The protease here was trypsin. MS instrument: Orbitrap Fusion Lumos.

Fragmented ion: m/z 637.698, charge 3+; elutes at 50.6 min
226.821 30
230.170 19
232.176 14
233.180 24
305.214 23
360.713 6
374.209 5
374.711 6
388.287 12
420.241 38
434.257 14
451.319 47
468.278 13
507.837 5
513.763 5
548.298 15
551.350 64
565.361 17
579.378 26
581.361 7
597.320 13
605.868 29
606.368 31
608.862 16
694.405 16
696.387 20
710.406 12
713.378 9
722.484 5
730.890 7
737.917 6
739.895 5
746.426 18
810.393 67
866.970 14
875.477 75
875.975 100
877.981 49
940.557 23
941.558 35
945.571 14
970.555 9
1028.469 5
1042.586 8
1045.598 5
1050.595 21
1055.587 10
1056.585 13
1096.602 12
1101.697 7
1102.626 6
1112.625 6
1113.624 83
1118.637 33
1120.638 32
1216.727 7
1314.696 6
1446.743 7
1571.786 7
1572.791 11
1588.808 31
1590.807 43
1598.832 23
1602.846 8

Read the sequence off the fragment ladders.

The precursor at m/z 637.698 with charge 3+ has a neutral mass of 1910.072 Da.

y ladder (C-terminus first), start = water + proton (19.018):
y1 451.319: +432.301 = K(+304.21)
y 1101.697: +650.378 = a gap of unknown composition
y 1216.727: +115.030 = tentatively D
Step from the last y ion to MH+: 694.35 = a gap of unknown composition

For the b series, read from the N-terminus and start from a proton (1.007):
b1 420.241: +419.234 = D with the terminal +304.21
b2 548.298: +128.057 = Q
b4 810.393: +262.095 = a gap that could be D + F, or M + M
b6 1028.469: +218.076 = a gap that could be A + M(+15.99), or M + S
MH+ less water exceeds the last b ion by 864.60, corresponding to tentatively K(+304.21) + K(+304.21)

From b 548.298, y 1216.727 and the neutral mass: 147.06 = F
From b 1028.469, y 451.319 and the neutral mass: 432.30 = K(+304.21)

Together the steps give [+304.2071]-DQF[gap 115.030][gap 218.076]K[+304.2071]K[+304.2071], with each open stretch written as its mass.

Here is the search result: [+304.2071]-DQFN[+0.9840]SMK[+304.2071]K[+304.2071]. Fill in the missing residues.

N[+0.9840] weighs 115.027, for the gap of 115.030.
SM weighs 218.073, for the gap of 218.076.
Calculated mass 1910.075 Da; observed 1910.072 Da.

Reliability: almost certain
Peak annotations:
| m/z | ion |
|---|---|
| 305.214 | tag ion |
| 420.241 | b1 |
| 451.319 | y1 |
| 507.837 | y3++ |
| 548.298 | b2 |
| 551.350 | y4++ |
| 608.862 | y5++ |
| 730.890 | b7++ |
| 737.917 | y7-NH3++ |
| 746.426 | y7++ |
| 810.393 | b4 |
| 1028.469 | b6 |
| 1101.697 | y4 |
| 1216.727 | y5 |